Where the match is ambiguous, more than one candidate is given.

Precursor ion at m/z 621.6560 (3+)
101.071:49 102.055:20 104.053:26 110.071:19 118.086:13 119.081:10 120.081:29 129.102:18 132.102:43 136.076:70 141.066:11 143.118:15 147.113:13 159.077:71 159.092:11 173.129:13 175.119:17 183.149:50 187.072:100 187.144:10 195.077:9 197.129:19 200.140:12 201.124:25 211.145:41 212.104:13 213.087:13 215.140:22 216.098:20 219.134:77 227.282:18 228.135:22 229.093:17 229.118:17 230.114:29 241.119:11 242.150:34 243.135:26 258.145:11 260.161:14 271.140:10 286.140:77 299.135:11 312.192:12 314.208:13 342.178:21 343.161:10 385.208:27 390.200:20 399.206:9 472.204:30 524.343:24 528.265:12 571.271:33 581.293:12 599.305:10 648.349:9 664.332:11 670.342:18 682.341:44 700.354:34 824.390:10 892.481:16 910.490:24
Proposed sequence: DAVGEVVLNNLYSQTQL
Match probability: 99%
Formula: C81H131N21O29
Monoisotopic mass: 1861.9422 Da
Error: +2.2 ppm
Share of listed intensity explained: 43%
Bond coverage: 8 of 16
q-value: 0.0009
Measured neutral mass: 1861.946 Da
Stretches of unproven order: D1-A2, L8-T15
Explained peaks: Imm-Q (101.07), Imm-E (102.06), y1 (132.10), Imm-Y (136.08), a2 (159.08), b2 (187.07), int(AVG) (228.14), y2-18 (242.15), y2-17 (243.14), a3 (258.15), y2 (260.16), b3 (286.14), int(LNN) (342.18), b4 (343.16), int(VGEV) (385.21), b5 (472.20), b6 (571.27), b7 (670.34)

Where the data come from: enzyme=trypsin. Fragmentation was carried out by HCD.